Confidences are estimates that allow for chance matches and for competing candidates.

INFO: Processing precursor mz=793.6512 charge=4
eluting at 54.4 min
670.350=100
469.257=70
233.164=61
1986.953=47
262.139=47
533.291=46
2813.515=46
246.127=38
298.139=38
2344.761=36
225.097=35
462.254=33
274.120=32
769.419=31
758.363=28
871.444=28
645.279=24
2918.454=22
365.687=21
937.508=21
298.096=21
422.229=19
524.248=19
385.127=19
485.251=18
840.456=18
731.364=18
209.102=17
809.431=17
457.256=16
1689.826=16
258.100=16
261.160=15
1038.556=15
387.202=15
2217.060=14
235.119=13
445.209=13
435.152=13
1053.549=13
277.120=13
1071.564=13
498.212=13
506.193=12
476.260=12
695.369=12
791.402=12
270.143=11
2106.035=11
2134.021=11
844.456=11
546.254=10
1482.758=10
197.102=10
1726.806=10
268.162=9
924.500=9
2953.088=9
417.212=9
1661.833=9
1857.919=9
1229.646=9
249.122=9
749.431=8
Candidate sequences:
1. FLSHC(cam)LLVTLAC(cam)HHPAEFTPAVHASLDK: 0.99
Modified residues: carbamidomethylation on C5 and carbamidomethylation on C12
Elemental formula: C143H219N39O39S2
Calculated mass: 3170.5794 Da
Share of listed intensity explained: 79%
Backbone bonds with an ion: 17 of 27
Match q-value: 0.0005
Order not shown by the fragments: F1-L2, S3-H4, V8-T9, L10-H14, P15-A16, S25-L26, D27-K28
Matched peaks: 197.102 is int(SH-CO); 209.102 is int(HA); 225.097 is int(SH); 233.164 is a2; 235.119 is int(HP); 246.127 is int(C(cam)L-CO); 249.122 is int(FT); 261.160 is b2; 262.139 is y2; 268.162 is int(PAV); 270.143 is int(TPA); 274.120 is int(C(cam)L); 277.120 is int(EF); 298.096 is int(HC(cam)); 298.139 is int(PAE); 385.127 is int(SHC(cam)); 387.202 is int(C(cam)LL); 417.212 is int(FTPA); 435.152 is int(C(cam)HH); 445.209 is int(PAEF); 457.256 is a4; 462.254 is y4; 469.257 is y9++; 476.260 is int(PAVHA); 485.251 is b4; 498.212 is int(LSHC(cam)); 506.193 is int(AC(cam)HH); 533.291 is y5; 546.254 is int(PAEFT); 645.279 is b5; 670.350 is y6; 758.363 is b6; 769.419 is y7; 840.456 is y8; 871.444 is b7; 937.508 is y9; 1038.556 is y10; 1053.549 is b9-H2O; 1071.564 is b9; 1482.758 is y14; 1661.833 is a14; 1689.826 is b14; 1857.919 is b16; 1986.953 is b17; 2106.035 is a18; 2134.021 is b18; 2217.060 is b19-H2O

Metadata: Sample details: extract: tryptic peptide digest. The peptides come from proteins digested with trypsin. Acquired on timsTOF HT.